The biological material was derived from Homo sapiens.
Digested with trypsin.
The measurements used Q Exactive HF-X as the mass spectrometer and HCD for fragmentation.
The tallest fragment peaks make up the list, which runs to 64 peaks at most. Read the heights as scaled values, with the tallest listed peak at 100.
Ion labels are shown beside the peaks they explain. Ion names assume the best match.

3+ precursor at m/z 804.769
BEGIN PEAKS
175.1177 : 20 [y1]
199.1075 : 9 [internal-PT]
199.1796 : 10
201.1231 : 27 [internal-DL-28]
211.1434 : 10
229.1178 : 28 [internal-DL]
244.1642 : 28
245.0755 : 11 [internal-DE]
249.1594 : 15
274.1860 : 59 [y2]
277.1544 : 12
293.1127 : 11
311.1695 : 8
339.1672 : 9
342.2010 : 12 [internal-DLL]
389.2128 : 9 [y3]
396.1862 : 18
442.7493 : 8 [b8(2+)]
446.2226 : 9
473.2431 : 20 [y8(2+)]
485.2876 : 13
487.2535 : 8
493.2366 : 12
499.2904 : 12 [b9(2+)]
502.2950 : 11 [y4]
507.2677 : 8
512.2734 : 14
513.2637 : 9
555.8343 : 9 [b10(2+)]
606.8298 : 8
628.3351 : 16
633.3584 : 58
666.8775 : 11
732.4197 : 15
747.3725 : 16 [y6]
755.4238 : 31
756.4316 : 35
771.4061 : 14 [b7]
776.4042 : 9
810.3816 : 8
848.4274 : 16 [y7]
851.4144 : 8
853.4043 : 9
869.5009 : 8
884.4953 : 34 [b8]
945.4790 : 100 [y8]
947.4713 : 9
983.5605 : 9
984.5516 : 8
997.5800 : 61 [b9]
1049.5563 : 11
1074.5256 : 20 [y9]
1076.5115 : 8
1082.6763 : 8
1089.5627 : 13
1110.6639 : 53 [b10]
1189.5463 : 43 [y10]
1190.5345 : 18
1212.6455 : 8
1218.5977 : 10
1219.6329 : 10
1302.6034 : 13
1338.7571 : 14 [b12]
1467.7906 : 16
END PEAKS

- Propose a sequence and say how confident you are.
  1. ALFARPDLLLLDEPTNMLDVR	99%

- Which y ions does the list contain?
  y1, y2, y3, y4, y6, y7, y8, y9 and y10.

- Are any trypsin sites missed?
  No missed cleavages.